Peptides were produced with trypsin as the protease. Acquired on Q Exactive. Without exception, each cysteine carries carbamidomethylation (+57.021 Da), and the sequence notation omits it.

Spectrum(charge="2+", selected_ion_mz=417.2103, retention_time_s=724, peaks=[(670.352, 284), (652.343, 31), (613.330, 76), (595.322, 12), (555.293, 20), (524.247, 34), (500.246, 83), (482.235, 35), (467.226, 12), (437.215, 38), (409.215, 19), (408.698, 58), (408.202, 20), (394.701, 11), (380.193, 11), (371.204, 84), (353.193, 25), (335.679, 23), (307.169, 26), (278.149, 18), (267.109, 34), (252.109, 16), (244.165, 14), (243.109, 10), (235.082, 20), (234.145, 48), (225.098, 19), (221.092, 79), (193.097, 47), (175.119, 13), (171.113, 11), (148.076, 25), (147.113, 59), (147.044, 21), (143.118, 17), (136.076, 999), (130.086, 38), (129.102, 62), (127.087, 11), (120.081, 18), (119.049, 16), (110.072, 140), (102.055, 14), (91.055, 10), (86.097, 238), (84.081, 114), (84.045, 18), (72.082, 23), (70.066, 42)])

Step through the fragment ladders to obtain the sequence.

The neutral mass is 832.406 Da for the 2+ precursor at m/z 417.2103.

Starting from water plus a proton (19.018), the y series reads from the C-terminus:
y1 147.113: +128.095 = K
y2 234.145: +87.032 = S
y3 371.204: +137.059 = H
y4 500.246: +129.042 = E
y5 613.330: +113.084 = L/I
y6 670.352: +57.022 = G
Subtract the last y ion from the whole peptide (MH+): 163.06 = Y

Match = YGIEHSK, mass (calc.) = 832.408 Da. The masses do not tell L from I, so that choice is not read from the ladders.

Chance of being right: 99%
Peaks accounted for: 147.113 -> y1 | 234.145 -> y2 | 371.204 -> y3 | 500.246 -> y4 | 613.330 -> y5 | 307.169 -> y5^2+ | 670.352 -> y6 | 335.679 -> y6^2+ | 221.092 -> b2 | 129.102 -> y1-H2O | 130.086 -> y1-NH3 | 353.193 -> y3-H2O | 482.235 -> y4-H2O | 595.322 -> y5-H2O | 652.343 -> y6-H2O | 193.097 -> a2 | 408.202 -> p-H2O^2+ | 408.698 -> p-NH3^2+ | 143.118 -> int(GI-CO) | 171.113 -> int(GI) | 225.098 -> int(HS) | 267.109 -> int(EH) | 380.193 -> int(IEH) | 437.215 -> int(GIEH) | 467.226 -> int(IEHS) | 84.045 -> E-H2O immonium | 84.081 -> K-NH3 immonium | 86.097 -> L/I immonium | 102.055 -> E immonium | 110.072 -> H immonium | 136.076 -> Y immonium